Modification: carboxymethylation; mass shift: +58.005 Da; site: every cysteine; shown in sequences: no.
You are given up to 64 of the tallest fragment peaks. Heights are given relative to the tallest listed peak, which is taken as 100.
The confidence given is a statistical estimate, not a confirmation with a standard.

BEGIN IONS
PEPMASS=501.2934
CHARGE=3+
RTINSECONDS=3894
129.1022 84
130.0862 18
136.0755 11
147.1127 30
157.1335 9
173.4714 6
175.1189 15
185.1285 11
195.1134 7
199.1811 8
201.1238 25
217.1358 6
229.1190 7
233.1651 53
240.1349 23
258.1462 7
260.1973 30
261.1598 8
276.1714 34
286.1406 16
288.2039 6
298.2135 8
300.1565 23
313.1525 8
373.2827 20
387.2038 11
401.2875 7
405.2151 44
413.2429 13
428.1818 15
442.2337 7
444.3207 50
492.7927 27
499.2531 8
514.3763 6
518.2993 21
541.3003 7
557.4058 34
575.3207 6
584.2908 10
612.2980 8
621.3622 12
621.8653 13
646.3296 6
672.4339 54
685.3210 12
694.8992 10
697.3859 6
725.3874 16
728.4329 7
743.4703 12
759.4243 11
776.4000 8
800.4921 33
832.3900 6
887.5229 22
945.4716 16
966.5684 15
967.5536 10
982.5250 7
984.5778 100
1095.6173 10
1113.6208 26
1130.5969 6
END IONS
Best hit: LFKEPSGADIALLK, almost certain, 99%
Mods: none; Precursor mass error: +2.1 ppm; Explained intensity: 82%; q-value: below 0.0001; Neutral mass: 1500.858 Da; Order taken from the database: none
Labelled peaks: y1 (147.1127); y2 (260.1973); y3 (373.2827); y4 (444.3207); y5 (557.4058); y6 (672.4339); y7 (743.4703); y8 (800.4921); y9 (887.5229); y10 (984.5778); y10^2 (492.7927); y11 (1113.6208); y12^2 (621.3622); y13^2 (694.8992); b2 (261.1598); b4 (518.2993); b9 (945.4716); y1-H2O (129.1022); y1-NH3 (130.0862); y10-H2O (966.5684); y10-NH3 (967.5536); y11-H2O (1095.6173); a2 (233.1651); internal IA-CO (157.1335); internal IA (185.1285); internal DI-CO (201.1238); internal DI (229.1190); internal KE-H2O (240.1349); internal KE (258.1462); internal FK (276.1714); internal IAL (298.2135); internal ADI (300.1565); internal PSGA (313.1525); internal FKE-H2O (387.2038); internal FKE (405.2151); internal DIAL (413.2429); internal PSGAD (428.1818); internal KEPS (442.2337); y12^2 M+1 (621.8653)

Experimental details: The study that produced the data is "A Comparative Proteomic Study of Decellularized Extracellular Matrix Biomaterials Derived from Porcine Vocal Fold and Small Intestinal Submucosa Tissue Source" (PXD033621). Organism(s): Sus scrofa. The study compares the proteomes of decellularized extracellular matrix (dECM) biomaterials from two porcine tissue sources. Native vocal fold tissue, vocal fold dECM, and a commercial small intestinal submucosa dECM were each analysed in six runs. The sample: material: vocal fold; treatment: decellularized. Digest: trypsin. The peptides were measured on Orbitrap Fusion.